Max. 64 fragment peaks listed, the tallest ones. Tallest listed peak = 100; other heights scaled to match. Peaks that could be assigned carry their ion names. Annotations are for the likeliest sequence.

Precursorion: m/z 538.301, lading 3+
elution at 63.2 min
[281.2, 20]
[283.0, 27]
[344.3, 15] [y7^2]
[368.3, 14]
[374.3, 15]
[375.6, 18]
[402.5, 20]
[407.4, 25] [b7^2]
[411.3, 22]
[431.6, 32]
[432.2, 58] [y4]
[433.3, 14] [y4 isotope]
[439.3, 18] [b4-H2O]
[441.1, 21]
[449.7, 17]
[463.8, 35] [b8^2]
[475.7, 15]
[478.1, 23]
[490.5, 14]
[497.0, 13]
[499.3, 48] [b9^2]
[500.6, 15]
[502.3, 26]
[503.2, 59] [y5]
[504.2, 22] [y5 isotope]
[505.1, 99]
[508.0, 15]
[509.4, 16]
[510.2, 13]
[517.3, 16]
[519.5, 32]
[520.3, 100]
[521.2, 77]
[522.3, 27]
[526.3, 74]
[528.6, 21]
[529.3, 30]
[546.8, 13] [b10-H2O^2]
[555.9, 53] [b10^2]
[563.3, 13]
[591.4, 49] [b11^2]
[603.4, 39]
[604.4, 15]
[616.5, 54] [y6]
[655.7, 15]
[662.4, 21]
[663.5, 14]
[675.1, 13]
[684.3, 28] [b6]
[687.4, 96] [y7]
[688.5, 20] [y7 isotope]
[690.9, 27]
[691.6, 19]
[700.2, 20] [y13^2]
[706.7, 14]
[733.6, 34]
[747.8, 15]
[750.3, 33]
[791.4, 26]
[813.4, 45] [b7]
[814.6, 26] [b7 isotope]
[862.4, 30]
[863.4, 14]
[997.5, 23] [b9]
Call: TLNQLNEIALAGVEK 99%
Modified residues: none
Monoisotopic mass: 1611.8832 Da
Bonds covered: 7 of 14
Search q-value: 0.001
Precursor neutral mass: 1611.881 Da

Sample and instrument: Sample source (organism): Clostridioides difficile 050-P50-2011. Recorded for this sample: material: cells (cytoplasmic proteome); genotype: wild type; treatment: high iron; dose: 15 µM iron; time: exponential growth phase; medium: Clostridium difficile minimal medium (CDMM). Proteolysis was carried out with trypsin. Acquisition: CID on LTQ Orbitrap Elite. Expect fragment mass errors of up to 0.5 m/z.